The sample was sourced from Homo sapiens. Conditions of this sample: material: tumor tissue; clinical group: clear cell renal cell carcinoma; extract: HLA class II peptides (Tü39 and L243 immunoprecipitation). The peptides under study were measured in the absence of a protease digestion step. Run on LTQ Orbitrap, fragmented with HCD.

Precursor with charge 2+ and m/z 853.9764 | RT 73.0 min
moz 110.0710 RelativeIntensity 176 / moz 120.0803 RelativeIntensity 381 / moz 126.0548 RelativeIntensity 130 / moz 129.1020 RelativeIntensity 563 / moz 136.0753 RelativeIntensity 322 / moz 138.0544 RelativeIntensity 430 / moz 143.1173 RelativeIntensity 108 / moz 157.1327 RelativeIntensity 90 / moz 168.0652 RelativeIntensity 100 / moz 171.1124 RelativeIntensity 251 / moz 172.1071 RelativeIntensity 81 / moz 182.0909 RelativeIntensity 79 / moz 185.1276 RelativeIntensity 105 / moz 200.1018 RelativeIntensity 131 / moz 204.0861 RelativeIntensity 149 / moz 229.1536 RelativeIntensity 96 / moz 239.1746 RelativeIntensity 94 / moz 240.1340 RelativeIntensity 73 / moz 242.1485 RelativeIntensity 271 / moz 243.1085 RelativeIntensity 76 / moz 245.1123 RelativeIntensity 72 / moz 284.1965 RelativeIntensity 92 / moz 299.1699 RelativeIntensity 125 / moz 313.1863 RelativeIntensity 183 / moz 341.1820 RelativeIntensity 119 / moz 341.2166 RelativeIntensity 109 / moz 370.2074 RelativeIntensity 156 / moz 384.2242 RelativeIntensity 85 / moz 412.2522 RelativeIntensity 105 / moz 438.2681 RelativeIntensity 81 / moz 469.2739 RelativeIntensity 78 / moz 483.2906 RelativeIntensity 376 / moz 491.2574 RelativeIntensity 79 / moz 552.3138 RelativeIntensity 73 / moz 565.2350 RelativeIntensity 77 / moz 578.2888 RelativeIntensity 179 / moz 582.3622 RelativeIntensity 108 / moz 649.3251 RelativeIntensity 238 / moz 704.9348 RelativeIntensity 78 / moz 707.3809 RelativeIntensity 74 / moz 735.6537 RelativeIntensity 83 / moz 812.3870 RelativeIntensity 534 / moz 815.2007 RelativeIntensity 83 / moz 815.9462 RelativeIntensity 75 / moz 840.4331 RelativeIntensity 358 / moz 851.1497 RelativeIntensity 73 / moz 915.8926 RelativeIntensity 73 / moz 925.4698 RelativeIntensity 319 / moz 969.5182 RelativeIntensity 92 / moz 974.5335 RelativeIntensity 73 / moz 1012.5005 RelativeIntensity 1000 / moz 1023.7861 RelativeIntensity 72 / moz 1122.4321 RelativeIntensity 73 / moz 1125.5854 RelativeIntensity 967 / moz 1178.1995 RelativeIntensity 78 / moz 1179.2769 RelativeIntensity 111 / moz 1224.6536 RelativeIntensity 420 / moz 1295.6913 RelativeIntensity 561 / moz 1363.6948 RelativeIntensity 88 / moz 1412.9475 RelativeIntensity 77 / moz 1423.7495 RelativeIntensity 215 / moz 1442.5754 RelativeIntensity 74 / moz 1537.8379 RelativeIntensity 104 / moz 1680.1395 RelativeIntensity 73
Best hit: VAIQAVLSLYASGRTTG, 0.99
Modifications: none
Monoisotopic mass: 1705.9363 Da
Error: +1.1 ppm
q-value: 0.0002
Observed mass: 1705.938 Da
Residues the ladder does not order: V1-A2, G13-G17
Interpreted peaks:
  136.0753 imm. Y
  143.1173 a2
  157.1327 internal-AI-CO
  171.1124 b2
  172.1071 internal-QA-CO
  185.1276 internal-AI
  200.1018 internal-QA
  242.1485 internal-IQ
  284.1965 b3
  299.1699 internal-QAV
  313.1863 internal-AIQ
  384.2242 internal-AIQA
  412.2522 b4
  483.2906 b5
  491.2574 y5
  578.2888 y6
  582.3622 b6
  649.3251 y7
  812.3870 y8
  925.4698 y9
  1012.5005 y10
  1125.5854 y11
  1224.6536 y12
  1295.6913 y13
  1423.7495 y14